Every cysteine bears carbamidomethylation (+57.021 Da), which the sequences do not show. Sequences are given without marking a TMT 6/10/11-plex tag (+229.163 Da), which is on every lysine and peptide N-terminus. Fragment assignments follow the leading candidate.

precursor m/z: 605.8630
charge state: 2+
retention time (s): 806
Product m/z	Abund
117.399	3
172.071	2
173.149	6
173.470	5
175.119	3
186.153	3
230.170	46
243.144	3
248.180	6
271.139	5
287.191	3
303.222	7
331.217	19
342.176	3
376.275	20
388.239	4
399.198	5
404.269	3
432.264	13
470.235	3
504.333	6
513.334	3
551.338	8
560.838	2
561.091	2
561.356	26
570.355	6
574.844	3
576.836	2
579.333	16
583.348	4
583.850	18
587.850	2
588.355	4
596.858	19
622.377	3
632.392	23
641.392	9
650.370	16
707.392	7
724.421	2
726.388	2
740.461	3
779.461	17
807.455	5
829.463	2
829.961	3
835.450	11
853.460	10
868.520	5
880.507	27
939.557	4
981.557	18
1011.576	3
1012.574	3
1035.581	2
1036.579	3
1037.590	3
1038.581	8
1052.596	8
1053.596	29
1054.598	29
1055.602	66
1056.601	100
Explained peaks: 376.275 = y1 +K, 504.333 = y2 +Q, 561.356 = y3 +G, 632.392 = y4 +A, 779.461 = y5 +F, 880.507 = y6 +T, 331.217 = b1 +T, 432.264 = b2 +T, 579.333 = b3 +F, 650.370 = b4 +A, 707.392 = b5 +G, 835.450 = b6 +Q, 303.222 = a1, 404.269 = a2, 551.338 = a3, 622.377 = a4, 807.455 = a6, 596.858 = p-H2O++, 230.170 = cleaved tag
Best hit: TTFAGQK
Estimated confidence: 99%
Competing matches: -
PTMs: only the fixed ones
Calculated monoisotopic mass: 1209.7123 Da
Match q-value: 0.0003
Protein match: Beta-mannosidase B (CTHT_0073870, G0SHY9)
Protein positions: 69-75
Organism: Chaetomium thermophilum

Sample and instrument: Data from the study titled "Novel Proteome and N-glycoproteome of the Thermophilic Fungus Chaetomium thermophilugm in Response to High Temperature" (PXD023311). The material is from Thermochaetoides thermophila. Sample details: strain: CGMCC 3.17990; material: mycelium; medium: CCM medium; time: 3 days growth; temperature: 30, 50 and 55 °C mixed in one TMT set; fraction: 17. Protease for the digest: trypsin. Precursors were fragmented using HCD; instrument: Q Exactive Plus.